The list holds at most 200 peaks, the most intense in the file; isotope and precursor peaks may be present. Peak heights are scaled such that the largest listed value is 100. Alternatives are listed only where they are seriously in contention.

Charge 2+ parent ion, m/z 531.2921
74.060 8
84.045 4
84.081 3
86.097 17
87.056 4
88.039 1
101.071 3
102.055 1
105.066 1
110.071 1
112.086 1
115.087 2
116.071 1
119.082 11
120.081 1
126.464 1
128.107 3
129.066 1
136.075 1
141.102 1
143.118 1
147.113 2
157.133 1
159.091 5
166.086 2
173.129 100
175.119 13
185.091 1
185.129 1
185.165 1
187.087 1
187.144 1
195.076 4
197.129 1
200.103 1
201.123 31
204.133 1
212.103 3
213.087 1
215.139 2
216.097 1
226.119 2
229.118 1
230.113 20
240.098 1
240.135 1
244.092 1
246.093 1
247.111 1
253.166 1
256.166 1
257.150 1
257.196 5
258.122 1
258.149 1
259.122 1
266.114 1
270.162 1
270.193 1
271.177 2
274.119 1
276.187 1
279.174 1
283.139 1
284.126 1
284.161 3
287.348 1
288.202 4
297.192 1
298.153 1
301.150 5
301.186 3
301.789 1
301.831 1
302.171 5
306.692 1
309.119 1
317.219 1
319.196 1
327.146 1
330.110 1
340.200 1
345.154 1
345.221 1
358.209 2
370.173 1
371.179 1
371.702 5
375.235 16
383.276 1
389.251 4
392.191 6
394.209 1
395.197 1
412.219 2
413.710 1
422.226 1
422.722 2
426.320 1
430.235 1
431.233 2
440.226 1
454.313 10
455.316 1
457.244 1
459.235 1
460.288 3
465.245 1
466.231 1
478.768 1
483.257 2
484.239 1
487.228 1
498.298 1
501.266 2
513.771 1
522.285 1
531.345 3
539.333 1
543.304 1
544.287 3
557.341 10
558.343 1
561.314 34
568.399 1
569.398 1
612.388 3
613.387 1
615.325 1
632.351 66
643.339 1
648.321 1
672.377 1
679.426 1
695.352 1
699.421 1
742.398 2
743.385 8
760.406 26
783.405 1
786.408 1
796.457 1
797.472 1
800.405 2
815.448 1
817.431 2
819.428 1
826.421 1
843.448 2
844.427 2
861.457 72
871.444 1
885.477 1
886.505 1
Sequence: SITQAWSLR
How sure: almost certain
Other candidates: none in contention
Mods: none
Monoisotopic mass: 1060.5665 Da
Precursor mass error: +2.9 ppm
Matched intensity: 78%
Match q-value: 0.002
Precursor neutral mass: 1060.570 Da
Order taken from the database: S1-I2
What each peak is: 173.129 -> a2; 861.457 -> y7; 632.351 -> y5; 561.314 -> y4; 201.123 -> b2; 760.406 -> y6; 230.113 -> TQ internal; 86.097 -> Imm-L/I; 375.235 -> y3; 175.119 -> y1; 74.060 -> Imm-T; 743.385 -> y6-NH3; 301.150 -> TQA internal; 159.091 -> Imm-W; 371.702 -> y6-H2O^2; 302.171 -> b3; 84.045 -> Imm-Q-NH3; 288.202 -> y2; 212.103 -> TQ-H2O internal; 544.287 -> y4-NH3; 101.071 -> Imm-Q; 284.161 -> b3-H2O; 844.427 -> y7-NH3; 412.219 -> b4-H2O; 215.139 -> IT internal; 483.257 -> b5-H2O; 843.448 -> y7-H2O; 742.398 -> y6-H2O; 501.266 -> b5; 271.177 -> y2-NH3; 431.233 -> y7^2; 358.209 -> y3-NH3; 422.722 -> y7-NH3^2; 522.285 -> prec-H2O^2; 283.139 -> TQA-H2O internal; 270.193 -> y2-H2O; 422.226 -> y7-H2O^2; 187.144 -> IT-CO internal; 200.103 -> QA internal; 543.304 -> y4-H2O; 197.129 -> IT-H2O internal; 345.154 -> AWS internal; 258.122 -> AW internal; 615.325 -> y5-NH3; 112.086 -> Imm-R-NH3; 484.239 -> b5-NH3; 478.768 -> y8-H2O^2; 327.146 -> AWS-H2O internal; 487.228 -> TQAW internal; 274.119 -> WS internal

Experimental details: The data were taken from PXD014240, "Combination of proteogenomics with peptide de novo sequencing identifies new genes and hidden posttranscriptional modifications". The origin of the sample is Sordaria macrospora. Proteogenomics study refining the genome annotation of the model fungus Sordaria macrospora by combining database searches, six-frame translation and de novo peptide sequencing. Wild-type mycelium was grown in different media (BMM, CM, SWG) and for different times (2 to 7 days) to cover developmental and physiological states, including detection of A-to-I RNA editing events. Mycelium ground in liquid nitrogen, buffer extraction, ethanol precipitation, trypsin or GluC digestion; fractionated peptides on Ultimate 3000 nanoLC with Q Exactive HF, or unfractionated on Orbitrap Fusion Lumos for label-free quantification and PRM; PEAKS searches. Recorded for this sample: strain: R19027 (wild type); genotype: wild type; genome: PRJNA391581; material: mycelium; time: 7 days; medium: BMM liquid medium; method: trypsin digestion, pH 8. The digest was prepared with trypsin.